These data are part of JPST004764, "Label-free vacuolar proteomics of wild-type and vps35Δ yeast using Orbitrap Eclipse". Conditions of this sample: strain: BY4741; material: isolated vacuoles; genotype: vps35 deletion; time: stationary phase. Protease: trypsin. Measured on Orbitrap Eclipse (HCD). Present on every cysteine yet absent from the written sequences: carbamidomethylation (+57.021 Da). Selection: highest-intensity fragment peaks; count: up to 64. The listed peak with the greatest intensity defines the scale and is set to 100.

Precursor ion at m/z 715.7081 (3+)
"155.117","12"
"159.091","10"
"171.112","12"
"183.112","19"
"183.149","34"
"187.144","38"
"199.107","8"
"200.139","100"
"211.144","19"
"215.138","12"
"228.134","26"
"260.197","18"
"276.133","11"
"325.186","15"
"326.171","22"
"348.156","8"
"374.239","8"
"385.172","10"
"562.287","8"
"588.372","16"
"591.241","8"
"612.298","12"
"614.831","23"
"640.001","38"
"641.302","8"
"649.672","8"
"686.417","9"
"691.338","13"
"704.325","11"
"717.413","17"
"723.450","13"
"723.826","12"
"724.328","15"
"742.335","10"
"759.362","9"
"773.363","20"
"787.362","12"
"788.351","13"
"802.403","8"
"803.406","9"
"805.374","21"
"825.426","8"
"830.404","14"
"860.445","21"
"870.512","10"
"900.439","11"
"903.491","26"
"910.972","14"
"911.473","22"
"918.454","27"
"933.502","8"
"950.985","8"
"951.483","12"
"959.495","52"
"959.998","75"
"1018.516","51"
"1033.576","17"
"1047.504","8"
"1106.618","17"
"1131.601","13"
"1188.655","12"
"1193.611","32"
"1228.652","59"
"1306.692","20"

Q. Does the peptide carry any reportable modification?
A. None to report.

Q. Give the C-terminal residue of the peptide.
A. K = lysine.

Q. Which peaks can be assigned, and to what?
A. [(260.197, "y2 +LK"), (187.144, "y3++ +I"), (723.450, "y6 +HNV"), (870.512, "y7 +F"), (1033.576, "y8 +Y"), (1193.611, "y9 +C"), (1306.692, "y10 +L"), (860.445, "y14++"), (910.972, "y15++ +T"), (959.495, "y16++ +P"), (640.001, "y16+++"), (228.134, "b2 +NL"), (325.186, "b3 +P"), (612.298, "b6 +TAD"), (950.985, "y16-NH3++"), (200.139, "a2"), (385.172, "PTAD internal"), (911.473, "y15++ iso1"), (951.483, "y16-NH3++ iso1"), (959.998, "y16++ iso1")]

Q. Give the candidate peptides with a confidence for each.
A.
1. NLPTADNLLCYFHNVILK (prob. 99%)